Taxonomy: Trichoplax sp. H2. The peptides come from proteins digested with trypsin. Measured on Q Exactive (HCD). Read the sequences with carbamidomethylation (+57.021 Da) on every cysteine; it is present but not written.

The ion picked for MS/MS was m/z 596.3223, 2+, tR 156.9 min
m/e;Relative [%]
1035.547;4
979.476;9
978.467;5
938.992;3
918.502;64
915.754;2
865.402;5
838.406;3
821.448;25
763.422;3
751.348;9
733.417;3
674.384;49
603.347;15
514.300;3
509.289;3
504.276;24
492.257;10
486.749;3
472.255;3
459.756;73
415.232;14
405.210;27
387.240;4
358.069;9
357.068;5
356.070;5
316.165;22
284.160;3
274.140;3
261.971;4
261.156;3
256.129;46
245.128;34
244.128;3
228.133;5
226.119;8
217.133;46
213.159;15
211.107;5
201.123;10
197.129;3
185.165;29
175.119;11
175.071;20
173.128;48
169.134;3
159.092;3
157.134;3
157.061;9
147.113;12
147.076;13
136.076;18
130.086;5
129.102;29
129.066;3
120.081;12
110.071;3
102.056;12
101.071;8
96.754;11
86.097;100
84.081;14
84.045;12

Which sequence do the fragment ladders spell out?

The precursor is at m/z 596.3223, its charge is 2+, and its neutral mass is 1190.630 Da.

y ladder, starting at 19.018 for water plus a proton, read from the C-terminus:
y1 147.113: +128.095 = K
y2 261.156: +114.043 = N
y4 405.210: +144.054 = possibly G + S
y5 504.276: +99.066 = V
y6 603.347: +99.071 = V
y7 674.384: +71.037 = A
y8 821.448: +147.064 = F
y9 918.502: +97.054 = P
Taking the last y ion from MH+ leaves 273.14 = an unassigned stretch

b ladder as read from the N-terminus, with a proton (1.007) as the base:
b2 175.071: +174.064 = a mass that would fit S + S
b3 274.140: +99.069 = V

Putting the steps together: {174.064}VPFAVV{144.054}NK. This is not a full sequence.

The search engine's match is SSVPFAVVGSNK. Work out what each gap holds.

- SS: calculated 174.064, observed 174.064
- GS: calculated 144.053, observed 144.054
The peptide's calculated mass is 1190.630 Da.

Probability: 99%
Assignments: 147.113 -> y1 +K; 261.156 -> y2 +N; 405.210 -> y4 +GS; 504.276 -> y5 +V; 603.347 -> y6 +V; 674.384 -> y7 +A; 821.448 -> y8 +F; 918.502 -> y9 +P; 459.756 -> y9^2+; 509.289 -> y10^2+ +V; 175.071 -> b2 +SS; 274.140 -> b3 +V; 129.102 -> y1-H2O; 130.086 -> y1-NH3; 244.128 -> y2-NH3; 157.061 -> b2-H2O; 256.129 -> b3-H2O; 147.076 -> a2; 169.134 -> int VP-CO; 197.129 -> int VP; 217.133 -> int PF-CO; 245.128 -> int PF; 284.160 -> int SVP; 316.165 -> int PFA; 415.232 -> int VPFA; 514.300 -> int PFAVV; 84.081 -> K-NH3 immonium; 120.081 -> F immonium